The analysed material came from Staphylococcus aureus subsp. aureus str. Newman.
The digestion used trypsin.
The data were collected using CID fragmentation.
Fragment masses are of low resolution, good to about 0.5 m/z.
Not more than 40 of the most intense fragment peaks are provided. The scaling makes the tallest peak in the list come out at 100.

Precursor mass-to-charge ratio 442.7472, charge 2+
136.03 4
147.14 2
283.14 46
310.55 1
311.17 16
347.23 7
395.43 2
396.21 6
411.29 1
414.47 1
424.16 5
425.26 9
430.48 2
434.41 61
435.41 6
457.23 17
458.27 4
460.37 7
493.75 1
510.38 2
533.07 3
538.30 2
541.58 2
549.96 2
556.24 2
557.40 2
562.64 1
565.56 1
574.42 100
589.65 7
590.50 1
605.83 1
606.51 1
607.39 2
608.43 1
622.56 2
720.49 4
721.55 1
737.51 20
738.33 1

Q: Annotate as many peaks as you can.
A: {"y_1": 147.14, "y_3": 347.23, "y_4": 460.37, "y_5": 574.42, "y_6": 737.51, "b_2": 311.17, "b_3": 425.26, "b_4": 538.30, "y_5-17": 557.40, "a_2": 283.14, "imm(Y)": 136.03, "y_6 13C": 738.33}

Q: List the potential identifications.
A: FYNLSIK
Reliability: secure, 99%

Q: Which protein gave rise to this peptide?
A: Clumping factor A (clfA, Q53653), residues 375 to 381.

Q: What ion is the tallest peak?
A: m/z 574.42 = y_5; the last 5 residues (NLSIK), charge 1+.

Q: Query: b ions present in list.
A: b2, b3 and b4.